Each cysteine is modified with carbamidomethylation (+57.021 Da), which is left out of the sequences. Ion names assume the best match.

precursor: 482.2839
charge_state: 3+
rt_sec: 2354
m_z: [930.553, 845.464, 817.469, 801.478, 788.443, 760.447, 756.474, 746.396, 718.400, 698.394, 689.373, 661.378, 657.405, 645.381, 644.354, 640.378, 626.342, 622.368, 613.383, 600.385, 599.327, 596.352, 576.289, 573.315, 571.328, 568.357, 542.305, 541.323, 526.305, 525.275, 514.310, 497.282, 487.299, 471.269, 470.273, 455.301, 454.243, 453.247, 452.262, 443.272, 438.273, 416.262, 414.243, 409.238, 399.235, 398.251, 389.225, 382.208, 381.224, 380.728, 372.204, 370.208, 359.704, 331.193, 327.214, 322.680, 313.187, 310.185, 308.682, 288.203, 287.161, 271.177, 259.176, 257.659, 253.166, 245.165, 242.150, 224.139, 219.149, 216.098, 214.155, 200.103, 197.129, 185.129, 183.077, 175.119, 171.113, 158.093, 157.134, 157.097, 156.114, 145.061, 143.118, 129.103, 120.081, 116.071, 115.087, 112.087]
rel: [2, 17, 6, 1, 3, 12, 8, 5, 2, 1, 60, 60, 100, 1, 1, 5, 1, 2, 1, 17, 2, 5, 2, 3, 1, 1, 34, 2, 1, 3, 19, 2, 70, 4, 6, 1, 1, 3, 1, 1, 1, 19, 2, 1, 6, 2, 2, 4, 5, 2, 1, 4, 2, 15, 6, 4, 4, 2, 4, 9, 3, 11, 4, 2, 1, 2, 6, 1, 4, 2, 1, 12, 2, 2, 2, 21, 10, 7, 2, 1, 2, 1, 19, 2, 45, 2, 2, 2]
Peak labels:
175.119: y1
288.203: y2
416.262: y3
487.299: y4
600.385: y5
657.405: y6
756.474: y7
171.113: b2
327.214: b3
414.243: b4
471.269: b5
542.305: b6
689.373: b7
788.443: b8
845.464: b9
158.093: y1-NH3
271.177: y2-NH3
398.251: y3-H2O
399.235: y3-NH3
470.273: y4-NH3
640.378: y6-NH3
310.185: b3-NH3
454.243: b5-NH3
525.275: b6-NH3
143.118: a2
443.272: a5
514.310: a6
661.378: a7
760.447: a8
817.469: a9
129.103: VG-CO internal
145.061: SG internal
157.097: VG internal
157.134: LA-CO internal
185.129: LA internal
200.103: AQ internal
214.155: QL-CO internal
216.098: SGA internal
242.150: QL internal
313.187: LAQ internal
370.208: GLAQ internal
112.087: imm. R-NH3
120.081: imm. F
Candidate sequences:
1) GLRSGAFVGLAQLR, 0.99
Mods: none; Calculated mass: 1443.8310 Da; Mass error: -0.8 ppm; Intensity explained: 85%; Backbone bonds with an ion: 12 of 13; Neutral mass: 1443.830 Da

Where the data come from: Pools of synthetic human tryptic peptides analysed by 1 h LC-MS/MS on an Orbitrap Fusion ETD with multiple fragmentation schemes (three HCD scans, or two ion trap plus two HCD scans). Experimental condition: run type: standard. Precursors were fragmented using HCD. These are synthetic peptides, not a digest.